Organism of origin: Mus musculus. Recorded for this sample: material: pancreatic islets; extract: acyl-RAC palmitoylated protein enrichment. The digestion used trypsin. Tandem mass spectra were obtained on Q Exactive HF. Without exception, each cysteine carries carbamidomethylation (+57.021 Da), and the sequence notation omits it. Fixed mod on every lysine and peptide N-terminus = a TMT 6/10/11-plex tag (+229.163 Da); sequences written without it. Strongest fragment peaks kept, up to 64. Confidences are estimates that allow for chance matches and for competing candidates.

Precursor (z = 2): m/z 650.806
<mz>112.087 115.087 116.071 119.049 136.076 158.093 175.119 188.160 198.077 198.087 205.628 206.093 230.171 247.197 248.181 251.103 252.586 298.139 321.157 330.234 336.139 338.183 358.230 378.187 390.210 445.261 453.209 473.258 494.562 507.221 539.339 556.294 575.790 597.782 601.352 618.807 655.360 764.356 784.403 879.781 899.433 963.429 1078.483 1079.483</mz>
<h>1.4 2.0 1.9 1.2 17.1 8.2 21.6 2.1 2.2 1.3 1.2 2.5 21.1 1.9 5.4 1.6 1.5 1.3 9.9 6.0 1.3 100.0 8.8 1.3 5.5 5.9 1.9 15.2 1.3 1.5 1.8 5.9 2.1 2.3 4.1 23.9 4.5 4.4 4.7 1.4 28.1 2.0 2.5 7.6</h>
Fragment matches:
mz,ion
175.119,y1
338.183,y2
453.209,y3
358.230,b1
473.258,b2
963.429,b6
158.093,y1-NH3
321.157,y2-NH3
764.356,y6-CH4SO
556.294,b3-CH4SO
655.360,b4-CH4SO
784.403,b5-CH4SO
899.433,b6-CH4SO
330.234,a1
445.261,a2
618.807,p-CH4SO 2+
112.087,imm. R-NH3
136.076,imm. Y
230.171,cleaved tag
Matches: {"QDM(ox)VEDYR": 0.99}
Modified residues: oxidation on M3; Theoretical neutral mass: 1299.5968 Da; Explained intensity: 83%; Cleavages seen: 5 of 7; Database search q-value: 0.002; Protein match: Keratin, type II cytoskeletal 1 (KRT1, P04264); Protein's organism: Homo sapiens; Precursor neutral mass: 1299.597 Da; Specificity: one end was not made by the enzyme